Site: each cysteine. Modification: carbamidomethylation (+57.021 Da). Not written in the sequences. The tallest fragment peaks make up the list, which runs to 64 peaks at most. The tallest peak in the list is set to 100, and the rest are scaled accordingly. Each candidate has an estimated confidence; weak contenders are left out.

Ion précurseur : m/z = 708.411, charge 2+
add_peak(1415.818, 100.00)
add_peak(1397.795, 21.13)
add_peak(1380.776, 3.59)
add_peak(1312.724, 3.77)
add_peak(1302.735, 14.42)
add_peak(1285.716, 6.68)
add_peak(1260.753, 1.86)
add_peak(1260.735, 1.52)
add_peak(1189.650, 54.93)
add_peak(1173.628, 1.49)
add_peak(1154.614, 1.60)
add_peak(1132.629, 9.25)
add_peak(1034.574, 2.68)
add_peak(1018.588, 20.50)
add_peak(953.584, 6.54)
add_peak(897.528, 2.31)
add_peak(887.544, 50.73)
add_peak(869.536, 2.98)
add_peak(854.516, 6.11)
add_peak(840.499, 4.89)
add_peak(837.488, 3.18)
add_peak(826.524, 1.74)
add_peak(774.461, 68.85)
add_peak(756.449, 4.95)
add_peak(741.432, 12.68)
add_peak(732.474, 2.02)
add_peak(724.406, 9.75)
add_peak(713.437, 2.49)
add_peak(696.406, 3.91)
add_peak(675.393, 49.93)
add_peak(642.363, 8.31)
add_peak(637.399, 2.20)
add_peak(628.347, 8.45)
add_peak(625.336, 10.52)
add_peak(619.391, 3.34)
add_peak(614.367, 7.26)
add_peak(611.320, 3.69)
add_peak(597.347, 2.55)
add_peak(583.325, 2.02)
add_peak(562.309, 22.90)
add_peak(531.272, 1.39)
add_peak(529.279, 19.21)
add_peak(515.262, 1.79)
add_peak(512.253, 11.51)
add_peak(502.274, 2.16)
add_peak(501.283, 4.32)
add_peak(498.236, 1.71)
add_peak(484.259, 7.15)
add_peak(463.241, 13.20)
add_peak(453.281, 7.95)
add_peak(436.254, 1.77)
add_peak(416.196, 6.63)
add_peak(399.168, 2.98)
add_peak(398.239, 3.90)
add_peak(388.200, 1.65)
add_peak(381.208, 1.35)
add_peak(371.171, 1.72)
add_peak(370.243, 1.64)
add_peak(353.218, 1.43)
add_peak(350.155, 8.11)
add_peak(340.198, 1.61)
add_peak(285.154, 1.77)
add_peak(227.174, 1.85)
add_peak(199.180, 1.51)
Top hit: LLGNMIVIVLGHH
Estimated probability: 0.99
Molecular formula: C65H110N18O15S
Monoisotopic mass: 1414.8119 Da
Share of listed intensity explained: 83%
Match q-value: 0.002
Measured neutral mass: 1414.807 Da
Peptide ends: one end was not made by the enzyme
Order taken from the database: G11-H12
Peak identities:
  199.180 a2
  227.174 b2
  285.154 internal-LGN
  350.155 y3
  370.243 a4
  381.208 b4-17
  398.239 b4
  416.196 internal-LGNM
  463.241 y4
  501.283 a5
  512.253 b5-17
  529.279 b5
  562.309 y5
  614.367 a6
  625.336 b6-17
  642.363 b6
  675.393 y6
  713.437 a7
  724.406 b7-17
  741.432 b7
  774.461 y7
  826.524 a8
  837.488 b8-17
  854.516 b8
  887.544 y8
  953.584 b9
  1018.588 y9
  1132.629 y10
  1189.650 y11
  1260.753 b12
  1285.716 y12-17
  1302.735 y12
  1415.818 precursor

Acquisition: The sample was sourced from Mus musculus. The sample: material: kidney. Cleavage enzyme: trypsin. Instrument used: timsTOF Pro. Note that fragments of known charge are reported as if singly charged.